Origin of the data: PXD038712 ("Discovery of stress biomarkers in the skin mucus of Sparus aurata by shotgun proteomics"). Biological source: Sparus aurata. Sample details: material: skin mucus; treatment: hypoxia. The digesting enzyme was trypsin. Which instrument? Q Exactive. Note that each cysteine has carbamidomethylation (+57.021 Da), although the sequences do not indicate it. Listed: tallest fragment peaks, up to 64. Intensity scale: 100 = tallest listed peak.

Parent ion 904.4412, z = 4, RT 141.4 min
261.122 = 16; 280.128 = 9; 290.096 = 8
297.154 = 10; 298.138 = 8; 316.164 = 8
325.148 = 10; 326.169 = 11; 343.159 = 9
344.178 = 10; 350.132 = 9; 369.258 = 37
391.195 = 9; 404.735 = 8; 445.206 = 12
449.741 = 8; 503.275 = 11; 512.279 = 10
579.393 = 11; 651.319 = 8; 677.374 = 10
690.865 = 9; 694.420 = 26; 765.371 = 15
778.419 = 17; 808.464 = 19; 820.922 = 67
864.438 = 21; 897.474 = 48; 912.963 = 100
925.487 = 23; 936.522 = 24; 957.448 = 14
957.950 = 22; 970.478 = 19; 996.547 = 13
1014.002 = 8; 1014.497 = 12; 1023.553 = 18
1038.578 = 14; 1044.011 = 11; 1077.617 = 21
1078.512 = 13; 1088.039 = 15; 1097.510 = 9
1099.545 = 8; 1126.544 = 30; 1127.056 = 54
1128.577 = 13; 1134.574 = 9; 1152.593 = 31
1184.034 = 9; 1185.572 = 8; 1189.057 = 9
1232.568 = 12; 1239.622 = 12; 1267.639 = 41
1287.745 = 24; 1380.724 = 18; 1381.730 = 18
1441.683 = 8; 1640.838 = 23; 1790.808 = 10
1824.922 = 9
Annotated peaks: {"677.37": "y5", "778.42": "y6", "925.49": "y7", "1038.58": "y8", "1267.64": "y10", "1380.72": "y11", "690.87": "y11(2+)", "1640.84": "y13", "820.92": "y13(2+)", "864.44": "y14(2+)", "1824.92": "y15", "912.96": "y15(2+)", "970.48": "y16(2+)", "1044.01": "y17(2+)", "369.26": "b3", "579.39": "b5", "694.42": "b6", "808.46": "b7", "404.74": "b7(2+)", "936.52": "b8", "1023.55": "b9", "512.28": "b9(2+)", "1152.59": "b10", "1239.62": "b11", "1441.68": "b13", "1790.81": "b16", "1078.51": "y18-H2O(2+)", "503.28": "b9-H2O(2+)", "1134.57": "b10-H2O", "261.12": "internal PY", "290.10": "internal SSD", "326.17": "internal PLD", "343.16": "internal LDN", "350.13": "internal DSF", "391.20": "internal YIN", "445.21": "internal PSPY", "1381.73": "y11 iso1"}
Call: VIRPLDNQSESSDSFDPSPYINDLFTCTIKR [very high, 99%]
Modifications: only the fixed ones
Molecular formula: C157H244N42O54S
Explained intensity: 64%
Backbone bonds with an ion: 20 of 30
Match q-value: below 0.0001
From protein: Cullin-associated and neddylation-dissociated 1 (CAND1, A0A671W972)
Protein positions: 561-591
Taxon: Sparus aurata
Order not shown by the fragments: V1-R3, P4-L5, S12-D13, P19-Y20, N22-D23, C27-R31